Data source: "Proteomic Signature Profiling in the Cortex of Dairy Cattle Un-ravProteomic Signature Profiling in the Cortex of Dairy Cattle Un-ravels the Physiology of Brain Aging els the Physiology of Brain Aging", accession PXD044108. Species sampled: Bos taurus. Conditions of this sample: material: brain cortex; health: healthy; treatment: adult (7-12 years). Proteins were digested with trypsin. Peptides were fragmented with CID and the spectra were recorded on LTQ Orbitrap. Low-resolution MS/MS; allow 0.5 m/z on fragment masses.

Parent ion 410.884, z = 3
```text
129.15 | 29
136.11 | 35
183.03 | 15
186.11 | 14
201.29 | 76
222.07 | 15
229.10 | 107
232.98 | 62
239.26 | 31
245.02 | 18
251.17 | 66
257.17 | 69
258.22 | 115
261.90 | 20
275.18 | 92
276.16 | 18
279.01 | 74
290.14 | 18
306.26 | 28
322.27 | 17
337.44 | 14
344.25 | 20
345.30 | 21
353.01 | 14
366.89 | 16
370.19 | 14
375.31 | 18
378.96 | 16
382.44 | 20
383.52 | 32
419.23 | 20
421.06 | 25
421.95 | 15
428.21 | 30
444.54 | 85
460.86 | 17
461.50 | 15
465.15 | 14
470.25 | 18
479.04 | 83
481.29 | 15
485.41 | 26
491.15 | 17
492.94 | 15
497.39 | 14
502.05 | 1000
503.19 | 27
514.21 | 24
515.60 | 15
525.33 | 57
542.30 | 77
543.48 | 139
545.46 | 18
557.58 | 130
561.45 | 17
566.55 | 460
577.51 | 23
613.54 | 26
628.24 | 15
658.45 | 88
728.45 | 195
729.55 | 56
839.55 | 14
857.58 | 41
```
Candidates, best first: {"VEDVERLDQK": "high, 99%"}
Modifications: none; Elemental formula: C51H87N15O20; Share of listed intensity explained: 62%; Backbone bonds with an ion: 5 of 9; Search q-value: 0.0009; Residues the ladder does not order: V4-R6, L7-D8, Q9-K10
Assigned peaks:
275.18 y2 +QK
444.54 y7++
502.05 y8++ +D
566.55 y9++ +E
229.10 b2 +VE
728.45 b6
479.04 b8++ +LD
129.15 y1-H2O
257.17 y2-H2O
258.22 y2-NH3
485.41 y4-H2O
557.58 y9-H2O++
729.55 b6 M+1